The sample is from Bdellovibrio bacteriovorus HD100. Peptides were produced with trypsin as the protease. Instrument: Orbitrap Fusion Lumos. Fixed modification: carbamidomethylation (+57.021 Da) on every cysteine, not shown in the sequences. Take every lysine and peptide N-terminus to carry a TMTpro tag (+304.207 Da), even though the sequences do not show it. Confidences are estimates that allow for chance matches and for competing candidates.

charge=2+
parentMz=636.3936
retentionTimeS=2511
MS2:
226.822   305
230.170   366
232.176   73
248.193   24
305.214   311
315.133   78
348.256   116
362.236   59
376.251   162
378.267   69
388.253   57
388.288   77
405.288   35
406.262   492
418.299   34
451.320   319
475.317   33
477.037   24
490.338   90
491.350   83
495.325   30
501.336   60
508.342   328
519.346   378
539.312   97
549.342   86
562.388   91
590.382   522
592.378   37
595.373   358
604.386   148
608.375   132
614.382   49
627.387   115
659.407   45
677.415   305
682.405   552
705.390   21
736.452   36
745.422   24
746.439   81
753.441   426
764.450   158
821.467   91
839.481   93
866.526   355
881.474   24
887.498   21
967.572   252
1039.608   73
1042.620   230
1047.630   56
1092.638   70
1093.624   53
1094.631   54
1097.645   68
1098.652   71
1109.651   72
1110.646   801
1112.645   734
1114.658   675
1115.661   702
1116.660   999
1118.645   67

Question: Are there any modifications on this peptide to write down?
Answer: No, none to report.

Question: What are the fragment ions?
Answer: 451.320 [y1+]; 508.342 [y2+]; 595.373 [y3+]; 682.405 [y4+]; 753.441 [y5+]; 866.526 [y6+]; 406.262 [b1+]; 519.346 [b2+]; 590.382 [b3+]; 677.415 [b4+]; 764.450 [b5+]; 821.467 [b6+]; 501.336 [b2-H2O+]; 659.407 [b4-H2O+]; 746.439 [b5-H2O+]; 378.267 [a1+]; 491.350 [a2+]; 562.388 [a3+]; 736.452 [a5+]; 627.387 [p-H2O++]; 305.214 [cleaved tag]

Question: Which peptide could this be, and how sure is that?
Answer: TLASSGK (99%)

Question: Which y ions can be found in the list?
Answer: y1, y2, y3, y4, y5 and y6.

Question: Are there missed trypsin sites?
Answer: There are none.